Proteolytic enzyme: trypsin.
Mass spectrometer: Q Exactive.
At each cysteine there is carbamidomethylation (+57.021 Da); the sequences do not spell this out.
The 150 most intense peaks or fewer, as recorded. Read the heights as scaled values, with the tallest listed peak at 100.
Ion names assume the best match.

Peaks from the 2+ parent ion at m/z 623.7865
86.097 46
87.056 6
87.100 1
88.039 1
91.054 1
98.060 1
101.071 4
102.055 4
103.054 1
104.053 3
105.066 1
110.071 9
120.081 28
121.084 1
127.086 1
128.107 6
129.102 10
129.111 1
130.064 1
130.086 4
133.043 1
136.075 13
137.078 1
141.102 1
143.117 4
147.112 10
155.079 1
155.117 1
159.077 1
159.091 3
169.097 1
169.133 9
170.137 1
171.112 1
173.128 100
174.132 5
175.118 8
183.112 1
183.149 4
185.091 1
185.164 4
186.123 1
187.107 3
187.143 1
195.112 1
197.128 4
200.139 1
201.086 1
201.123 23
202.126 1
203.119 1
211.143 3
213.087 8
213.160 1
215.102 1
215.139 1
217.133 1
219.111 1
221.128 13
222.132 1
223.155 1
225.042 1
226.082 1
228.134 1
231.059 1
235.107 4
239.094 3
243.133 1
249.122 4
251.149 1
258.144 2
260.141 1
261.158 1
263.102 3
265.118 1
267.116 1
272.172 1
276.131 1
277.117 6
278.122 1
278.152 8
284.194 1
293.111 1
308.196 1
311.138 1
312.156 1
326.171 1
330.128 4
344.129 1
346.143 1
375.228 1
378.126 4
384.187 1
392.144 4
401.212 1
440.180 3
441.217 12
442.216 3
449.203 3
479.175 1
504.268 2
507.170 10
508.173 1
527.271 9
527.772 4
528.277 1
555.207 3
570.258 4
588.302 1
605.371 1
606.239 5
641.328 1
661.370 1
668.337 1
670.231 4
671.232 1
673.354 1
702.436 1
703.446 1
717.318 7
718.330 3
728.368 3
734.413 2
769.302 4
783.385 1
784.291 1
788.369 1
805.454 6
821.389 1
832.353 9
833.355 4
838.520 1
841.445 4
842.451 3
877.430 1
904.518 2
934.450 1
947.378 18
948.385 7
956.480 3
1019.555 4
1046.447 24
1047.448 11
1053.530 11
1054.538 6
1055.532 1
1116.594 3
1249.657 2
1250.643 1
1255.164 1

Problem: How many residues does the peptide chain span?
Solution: Length: 10 residues.

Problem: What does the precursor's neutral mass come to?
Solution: 1245.558 Da = 2 × (m/z − 1.00728).

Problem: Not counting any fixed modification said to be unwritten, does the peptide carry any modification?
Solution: Negative.

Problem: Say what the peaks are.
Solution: 147.11 -> y(1) +K | 278.15 -> y(2) +M | 441.22 -> y(3) +Y | 570.26 -> y(4) +E | 832.35 -> y(6) +DF | 947.38 -> y(7) +D | 1046.45 -> y(8) +V | 201.12 -> b(2) +SI | 129.10 -> y(1)-H2O | 130.09 -> y(1)-NH3 | 260.14 -> y(2)-H2O | 183.11 -> b(2)-H2O | 173.13 -> a(2) | 185.16 -> internal IV-CO | 187.11 -> internal VD-CO | 213.16 -> internal IV | 215.10 -> internal VD | 231.06 -> internal DD | 235.11 -> internal DF-CO | 249.12 -> internal FE-CO | 263.10 -> internal DF | 265.12 -> internal EY-CO | 277.12 -> internal FE | 293.11 -> internal EY | 330.13 -> internal VDD | 378.13 -> internal DDF | 392.14 -> internal DFE | 440.18 -> internal FEY | 507.17 -> internal DDFE | 555.21 -> internal DFEY | 86.10 -> Imm-L/I | 88.04 -> Imm-D | 102.06 -> Imm-E | 104.05 -> Imm-M | 120.08 -> Imm-F | 136.08 -> Imm-Y | 87.10 -> Imm-L/I isotope | 121.08 -> Imm-F isotope | 137.08 -> Imm-Y isotope | 174.13 -> a(2) isotope | 202.13 -> b(2) isotope | 278.12 -> internal FE isotope | 442.22 -> y(3) isotope | 508.17 -> internal DDFE isotope | 833.36 -> y(6) isotope | 948.39 -> y(7) isotope | 1047.45 -> y(8) isotope

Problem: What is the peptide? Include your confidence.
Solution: SIVDDFEYMK, 99%

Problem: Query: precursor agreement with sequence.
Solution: m/z (calc) = 623.7866; error = -0.2 ppm.

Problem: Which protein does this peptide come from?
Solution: TMED10 (MEDL_6858, A0A8S3QAN6), residues 126 to 135.

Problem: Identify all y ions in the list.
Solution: y1, y2, y3, y4, y6, y7 and y8.